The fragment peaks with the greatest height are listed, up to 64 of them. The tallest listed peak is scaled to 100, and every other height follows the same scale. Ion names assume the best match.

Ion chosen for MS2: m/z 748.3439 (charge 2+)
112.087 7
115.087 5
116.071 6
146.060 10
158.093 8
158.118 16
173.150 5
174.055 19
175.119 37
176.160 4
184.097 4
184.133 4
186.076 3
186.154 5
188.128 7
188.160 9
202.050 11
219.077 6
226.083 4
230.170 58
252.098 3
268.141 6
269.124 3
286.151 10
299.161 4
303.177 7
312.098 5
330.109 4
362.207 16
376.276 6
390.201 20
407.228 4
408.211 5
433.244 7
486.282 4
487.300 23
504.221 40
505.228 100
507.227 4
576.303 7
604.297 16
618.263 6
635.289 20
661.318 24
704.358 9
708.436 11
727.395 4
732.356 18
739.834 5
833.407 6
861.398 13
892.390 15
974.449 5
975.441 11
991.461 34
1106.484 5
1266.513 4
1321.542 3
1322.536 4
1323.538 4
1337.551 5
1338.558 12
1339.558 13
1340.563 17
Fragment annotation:
mz,ion
505.228,b2
230.170,cleaved tag
504.221,y3-NH3
175.119,y1
991.461,y8
661.318,b4
635.289,y4
390.201,b1
732.356,b5
362.207,a1
604.297,b3
892.390,y7
861.398,b6
975.441,b7
286.151,y2-NH3
704.358,a5
158.093,y1-NH3
576.303,a3
303.177,y2
112.087,Imm-R-NH3
618.263,y4-NH3
833.407,a6
1106.484,y9
739.834,precursor-NH3++
Suggested sequence: (+229.16)-C(+57.02)DVGAENW(+31.99)QR (prob. 0.90)
Modifications: a TMT 6/10/11-plex tag on the N-terminus, carbamidomethylation on C1 and dioxidation on W8
Formula: C58[13C]4H95N18[15N]O22S
Monoisotopic mass: 1494.6724 Da
Explained intensity: 64%
Backbone bonds with an ion: 9 of 9
Organism: Mus musculus
Measured neutral mass: 1494.673 Da
Order taken from the database: none

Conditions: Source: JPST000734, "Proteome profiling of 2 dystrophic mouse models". Sample source (organism): Mus musculus. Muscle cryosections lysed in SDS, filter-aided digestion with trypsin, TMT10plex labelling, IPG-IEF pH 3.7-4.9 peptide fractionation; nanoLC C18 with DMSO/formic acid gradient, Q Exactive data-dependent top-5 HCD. Recorded for this sample: strain: C57BL/6 background; material: tibialis anterior muscle; health: mixed: healthy and Duchenne muscular dystrophy models; time: 16 weeks of age; multiplexed genotypes: wild type, mdx, mdx52 (3 mice each); fraction: IEF fraction 39. Proteins were digested with trypsin. Mass spectrometer Q Exactive, fragmentation HCD.